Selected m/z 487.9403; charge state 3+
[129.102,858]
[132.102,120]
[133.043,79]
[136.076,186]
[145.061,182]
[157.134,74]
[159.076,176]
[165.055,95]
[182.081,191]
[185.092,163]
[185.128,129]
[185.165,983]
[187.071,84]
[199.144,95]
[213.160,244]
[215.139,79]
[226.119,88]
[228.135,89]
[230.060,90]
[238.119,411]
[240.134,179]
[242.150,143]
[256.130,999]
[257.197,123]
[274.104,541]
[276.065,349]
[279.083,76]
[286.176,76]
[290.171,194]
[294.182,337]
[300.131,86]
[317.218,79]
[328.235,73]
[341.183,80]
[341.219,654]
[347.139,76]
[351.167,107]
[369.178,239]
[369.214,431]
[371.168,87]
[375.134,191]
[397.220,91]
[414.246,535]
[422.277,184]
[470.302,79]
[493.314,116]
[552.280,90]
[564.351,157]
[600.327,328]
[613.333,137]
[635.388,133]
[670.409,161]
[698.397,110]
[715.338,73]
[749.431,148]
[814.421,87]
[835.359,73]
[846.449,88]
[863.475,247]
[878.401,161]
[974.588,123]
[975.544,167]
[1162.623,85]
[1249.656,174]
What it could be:
1. IVSGELNNAAAKKF [99%]
Modified residues: none
Theoretical neutral mass: 1460.7987 Da
Matched intensity: 28%
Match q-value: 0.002
From protein: Probable serine--tRNA ligase, cytoplasmic (sars-1, Q18678)
Taxon: Caenorhabditis elegans
Cleavage: one end was not made by the enzyme
Assigned peaks: 185.165 (a2), 213.160 (b2), 274.104 (internal SGE), 294.182 (y2), 300.131 (internal NNA), 328.235 (internal AKK), 371.168 (internal NNAA), 422.277 (y3), 493.314 (y4), 564.351 (y5), 635.388 (y6), 749.431 (y7), 846.449 (y8-NH3), 863.475 (y8), 1162.623 (y11), 1249.656 (y12)

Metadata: organism=Caenorhabditis elegans. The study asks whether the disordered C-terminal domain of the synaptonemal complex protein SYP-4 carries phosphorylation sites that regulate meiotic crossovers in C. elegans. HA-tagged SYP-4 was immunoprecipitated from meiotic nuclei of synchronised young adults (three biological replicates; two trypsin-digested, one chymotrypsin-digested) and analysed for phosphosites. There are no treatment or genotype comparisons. Conditions of this sample: strain: syp-4::ha(ie29); gfp::cosa-1(meIs8); genotype: HA-tagged SYP-4, GFP-tagged COSA-1; material: meiotic nuclei from germline; time: young adult (48 hours after L1); medium: peptone-enriched nematode growth medium with E. coli OP50; treatment: bait: anti-HA antibody (SYP-4::HA); extract: anti-HA immunoprecipitation, in-gel digestion. Enzyme used for proteolysis: chymotrypsin.